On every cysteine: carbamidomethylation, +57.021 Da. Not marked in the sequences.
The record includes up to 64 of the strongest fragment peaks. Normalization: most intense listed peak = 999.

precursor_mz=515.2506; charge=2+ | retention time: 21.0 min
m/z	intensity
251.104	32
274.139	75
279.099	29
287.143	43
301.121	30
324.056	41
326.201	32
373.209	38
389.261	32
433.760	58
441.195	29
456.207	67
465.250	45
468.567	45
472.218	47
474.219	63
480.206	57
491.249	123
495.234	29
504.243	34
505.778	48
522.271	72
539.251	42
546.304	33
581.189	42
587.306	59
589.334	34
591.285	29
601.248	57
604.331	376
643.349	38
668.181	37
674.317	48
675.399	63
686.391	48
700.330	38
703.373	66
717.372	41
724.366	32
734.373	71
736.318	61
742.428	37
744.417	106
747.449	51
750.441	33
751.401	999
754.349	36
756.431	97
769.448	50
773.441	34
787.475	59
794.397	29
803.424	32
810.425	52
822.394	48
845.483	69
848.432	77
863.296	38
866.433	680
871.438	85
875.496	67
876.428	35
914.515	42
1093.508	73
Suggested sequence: YDFLNTEK (confidence 99%)
Chemical formula: C47H68N10O16; Theoretical neutral mass: 1028.4815 Da; Precursor mass error: +5.0 ppm; Intensity explained: 52%; Bond coverage: 5 of 7; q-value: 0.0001; Measured neutral mass: 1028.487 Da; Residues whose order the peaks leave open: N5-T6, E7-K8
Marked peaks: 251.104 (a2); 279.099 (b2); 474.219 (y4-17); 491.249 (y4); 539.251 (b4); 587.306 (y5-17); 604.331 (y5); 734.373 (y6-17); 736.318 (b6-18); 751.401 (y6); 754.349 (b6); 848.432 (y7-18); 866.433 (y7)

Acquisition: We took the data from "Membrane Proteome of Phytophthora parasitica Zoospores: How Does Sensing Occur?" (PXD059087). Sample organism: Phytophthora nicotianae. The sample: material: zoospore flagella membrane fraction; time: zoospore stage; medium: V8 liquid medium, then 2% water agar for 7 days, zoospores released in water; extract: membrane-enriched (Mem-PER), SDS-PAGE gel band in-gel tryptic digest. The digesting enzyme was trypsin. Spectra were acquired on timsTOF Pro.